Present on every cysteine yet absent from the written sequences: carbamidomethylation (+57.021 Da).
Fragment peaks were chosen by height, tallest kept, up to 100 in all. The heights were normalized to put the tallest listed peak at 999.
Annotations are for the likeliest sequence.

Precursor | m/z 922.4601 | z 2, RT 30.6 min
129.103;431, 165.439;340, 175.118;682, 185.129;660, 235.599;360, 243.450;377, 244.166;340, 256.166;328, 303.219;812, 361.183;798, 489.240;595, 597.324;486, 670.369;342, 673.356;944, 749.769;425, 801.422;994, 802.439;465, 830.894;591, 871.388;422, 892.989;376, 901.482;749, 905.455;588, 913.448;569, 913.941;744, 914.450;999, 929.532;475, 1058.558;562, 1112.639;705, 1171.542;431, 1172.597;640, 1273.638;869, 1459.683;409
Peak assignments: 175.118 y1 +R, 361.183 y3 +GE, 489.240 y4 +Q, 673.356 y6 +AL, 801.422 y7 +Q, 929.532 y8 +K, 1058.558 y9 +E, 1172.597 y10 +N, 1273.638 y11 +T, 185.129 b2 +LA, 256.166 b3 +A, 1171.542 b11, 913.448 precursor-H2O++, 913.941 precursor-NH3++, 914.450 precursor-NH3++ iso1
Best match: LAAEDATNEKQALQGER
Chance of being right: 99%
PTMs: none
Calculated mass: 1842.9072 Da
Mass error: -0.8 ppm
Backbone bonds with an ion: 11 of 16
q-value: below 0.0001
Protein's organism: Homo sapiens
Observed mass: 1842.906 Da

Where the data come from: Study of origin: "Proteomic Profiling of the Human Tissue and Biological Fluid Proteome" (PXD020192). The sample under study is from Homo sapiens. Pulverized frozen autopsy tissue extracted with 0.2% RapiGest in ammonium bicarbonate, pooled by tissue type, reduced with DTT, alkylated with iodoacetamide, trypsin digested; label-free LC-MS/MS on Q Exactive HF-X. Sample details: material: frontal cortex; clinical group: normal. Proteins were subjected to digestion with trypsin. The peptide ions were fragmented by HCD.